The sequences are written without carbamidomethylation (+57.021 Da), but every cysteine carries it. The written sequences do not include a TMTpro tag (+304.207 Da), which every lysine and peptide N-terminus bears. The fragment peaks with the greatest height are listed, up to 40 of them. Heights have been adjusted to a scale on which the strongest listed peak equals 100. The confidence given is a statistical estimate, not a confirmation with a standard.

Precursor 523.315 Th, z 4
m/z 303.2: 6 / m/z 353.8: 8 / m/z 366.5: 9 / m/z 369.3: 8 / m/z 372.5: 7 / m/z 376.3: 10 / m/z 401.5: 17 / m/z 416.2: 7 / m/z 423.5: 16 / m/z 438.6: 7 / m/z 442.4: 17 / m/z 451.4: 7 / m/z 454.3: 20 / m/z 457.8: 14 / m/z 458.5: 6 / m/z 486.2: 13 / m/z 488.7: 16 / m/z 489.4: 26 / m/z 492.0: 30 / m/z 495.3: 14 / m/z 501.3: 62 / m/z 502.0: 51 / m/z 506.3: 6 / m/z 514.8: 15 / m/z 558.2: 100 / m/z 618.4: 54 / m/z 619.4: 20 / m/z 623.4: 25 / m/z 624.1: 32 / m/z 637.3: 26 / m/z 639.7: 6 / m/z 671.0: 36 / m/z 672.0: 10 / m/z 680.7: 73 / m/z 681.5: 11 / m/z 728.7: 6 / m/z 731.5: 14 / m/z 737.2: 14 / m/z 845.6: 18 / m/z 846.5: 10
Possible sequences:
* ALELNMLSLKGHR [0.99]
PTMs: only the fixed ones
Elemental formula: C80[13C]14H162N22[15N]4O24S
Calculated monoisotopic mass: 2089.2327 Da
Share of listed intensity explained: 63%
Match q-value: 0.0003
Protein: Phosphoserine aminotransferase (PSAT1, Q9Y617)
Measured neutral mass: 2089.231 Da
Explained peaks: y(3) (369.3), y(4)^2 (401.5), y(5)^2 (457.8), y(6)^2 (501.3), y(7)^2 (558.2), y(7)^3 (372.5), y(8)^2 (623.4), y(8)^3 (416.2), y(9)^2 (680.7), y(9)^3 (454.3), y(10)^2 (737.2), y(10)^3 (492.0), b(1) (376.3), b(2) (489.4), b(3) (618.4), b(4) (731.5), b(5) (845.6), b(12)^3 (639.7), b(3) 13C (619.4), b(5) 13C (846.5)

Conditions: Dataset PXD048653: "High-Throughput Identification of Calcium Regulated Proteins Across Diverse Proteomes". Organism: Homo sapiens. Conditions of this sample: strain: HEK293T; material: cell lysate, soluble fraction after heating; treatment: thermal gradient 42-62 °C (PISA); fraction: 3. Peptides were produced with trypsin as the protease. Acquisition details: instrument Orbitrap Eclipse, fragmentation CID. Fragment masses are of low resolution, good to about 0.5 m/z.